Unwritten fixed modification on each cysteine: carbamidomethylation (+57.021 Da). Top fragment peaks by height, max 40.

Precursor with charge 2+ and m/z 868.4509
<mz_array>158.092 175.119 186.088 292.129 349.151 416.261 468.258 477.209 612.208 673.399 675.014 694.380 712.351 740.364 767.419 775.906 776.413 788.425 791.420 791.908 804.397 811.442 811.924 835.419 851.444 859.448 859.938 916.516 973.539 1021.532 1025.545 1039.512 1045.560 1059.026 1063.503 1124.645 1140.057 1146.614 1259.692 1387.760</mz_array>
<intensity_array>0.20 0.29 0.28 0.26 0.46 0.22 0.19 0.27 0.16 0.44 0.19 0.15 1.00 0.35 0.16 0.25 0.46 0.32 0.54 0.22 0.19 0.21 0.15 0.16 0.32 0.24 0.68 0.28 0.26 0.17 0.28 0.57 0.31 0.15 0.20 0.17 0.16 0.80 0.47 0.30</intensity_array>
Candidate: NAYQLTEKDKEIQR 0.99
PTMs: none
Formula: C74H122N22O26
Theoretical neutral mass: 1734.8901 Da
Error: -1.6 ppm
Matched intensity: 55%
Cleavages seen: 10 of 13
Organism: Homo sapiens
Order not fixed by the main ion series: N1-A2, K10-E11, I12-Q13
What each peak is:
158.092,a2
175.119,y1
186.088,b2
292.129,internal-YQ
349.151,b3
416.261,y3
477.209,b4
673.399,y5
694.380,y11^2
775.906,y12^2
776.413,y12^2 iso1
788.425,y6
859.448,precursor-18^2
859.938,precursor-17^2
916.516,y7
1045.560,y8
1063.503,b9
1146.614,y9
1259.692,y10
1387.760,y11

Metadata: Derived from Homo sapiens. The enzyme used for digestion was trypsin. Fragmented using HCD.